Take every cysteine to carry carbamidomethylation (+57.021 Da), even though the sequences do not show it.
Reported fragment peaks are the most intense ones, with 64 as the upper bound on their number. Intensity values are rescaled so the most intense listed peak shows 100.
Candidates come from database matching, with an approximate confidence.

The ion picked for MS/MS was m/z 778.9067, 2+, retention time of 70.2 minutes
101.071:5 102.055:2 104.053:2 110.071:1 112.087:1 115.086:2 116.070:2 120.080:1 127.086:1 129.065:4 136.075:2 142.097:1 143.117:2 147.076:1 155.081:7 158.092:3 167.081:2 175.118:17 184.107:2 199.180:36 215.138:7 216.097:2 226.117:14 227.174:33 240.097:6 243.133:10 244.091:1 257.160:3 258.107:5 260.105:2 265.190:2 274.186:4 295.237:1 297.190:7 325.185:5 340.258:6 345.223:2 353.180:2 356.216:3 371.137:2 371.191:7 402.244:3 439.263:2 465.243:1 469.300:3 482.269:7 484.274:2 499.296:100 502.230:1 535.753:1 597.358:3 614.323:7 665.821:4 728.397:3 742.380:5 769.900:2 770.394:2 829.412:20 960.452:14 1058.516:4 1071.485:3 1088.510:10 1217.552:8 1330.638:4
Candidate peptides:
1. LLLEQMSQDPGAVR	0.99
Elemental formula: C66H113N19O22S; Calculated mass: 1555.8028 Da; Bond coverage: 12 of 13; Protein match: Stress-induced-phosphoprotein 1 (bma-sti-1, A0A0J9Y4X1); Location: 282-295; Organism: Brugia malayi; Neutral mass: 1555.799 Da; Residues the ladder does not order: none
Fragment annotation: 101.07: imm(Q), 102.06: imm(E), 104.05: imm(M), 112.09: imm(R-NH3), 127.09: internal-PG-CO, 129.07: internal-GA, 155.08: internal-PG, 158.09: y1-NH3, 175.12: y1, 199.18: a2, 215.14: internal-LE-CO, 216.10: internal-SQ, 226.12: internal-PGA, 227.17: b2, 240.10: internal-EQ-H2O, 243.13: internal-LE, 244.09: internal-QD, 257.16: y2-NH3, 258.11: internal-EQ, 260.11: internal-QM, 274.19: y2, 325.19: internal-PGAV, 340.26: b3, 345.22: y3, 353.18: internal-LEQ-H2O, 356.22: internal-LLE, 371.19: internal-LEQ, 402.24: y4, 469.30: b4, 482.27: y5-NH3, 484.27: internal-LLEQ, 499.30: y5, 502.23: internal-LEQM, 535.75: y10-H2O²⁺, 597.36: b5, 614.32: y6, 665.82: y12²⁺, 728.40: b6, 742.38: y7, 769.90: p-H2O²⁺, 770.39: p-NH3²⁺, 829.41: y8, 960.45: y9, 1058.52: b9, 1071.49: y10-NH3, 1088.51: y10, 1217.55: y11, 1330.64: y12

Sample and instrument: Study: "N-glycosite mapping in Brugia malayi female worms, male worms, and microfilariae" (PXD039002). Source organism: Brugia malayi. Proteolytic enzyme: trypsin. These are HCD spectra acquired on Q Exactive.